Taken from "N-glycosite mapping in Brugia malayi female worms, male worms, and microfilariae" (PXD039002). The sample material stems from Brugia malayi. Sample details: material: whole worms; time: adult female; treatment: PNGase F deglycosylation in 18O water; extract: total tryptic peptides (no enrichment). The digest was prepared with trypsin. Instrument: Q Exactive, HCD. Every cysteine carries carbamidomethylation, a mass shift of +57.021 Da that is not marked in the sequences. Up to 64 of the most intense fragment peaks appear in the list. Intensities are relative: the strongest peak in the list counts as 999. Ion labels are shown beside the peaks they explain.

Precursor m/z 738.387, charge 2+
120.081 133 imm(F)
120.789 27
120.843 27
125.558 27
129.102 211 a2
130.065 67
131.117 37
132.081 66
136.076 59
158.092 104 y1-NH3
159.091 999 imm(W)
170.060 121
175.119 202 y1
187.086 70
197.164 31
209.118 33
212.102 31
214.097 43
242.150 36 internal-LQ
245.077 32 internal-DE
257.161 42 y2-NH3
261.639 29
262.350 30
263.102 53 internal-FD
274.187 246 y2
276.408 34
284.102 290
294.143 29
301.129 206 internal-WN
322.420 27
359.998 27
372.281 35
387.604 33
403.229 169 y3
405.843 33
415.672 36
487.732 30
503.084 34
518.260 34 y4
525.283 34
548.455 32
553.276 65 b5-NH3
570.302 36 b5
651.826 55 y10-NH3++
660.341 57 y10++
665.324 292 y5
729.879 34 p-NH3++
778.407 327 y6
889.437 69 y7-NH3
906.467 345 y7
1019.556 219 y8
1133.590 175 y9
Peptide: GVWNLQIFDEVR (0.99)
Mods: none | Elemental formula: C68H102N18O19 | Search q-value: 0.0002 | Source protein: Signal peptidase complex catalytic subunit SEC11 (bma-sec-11, A0A0J9Y5K5) | Species: Brugia malayi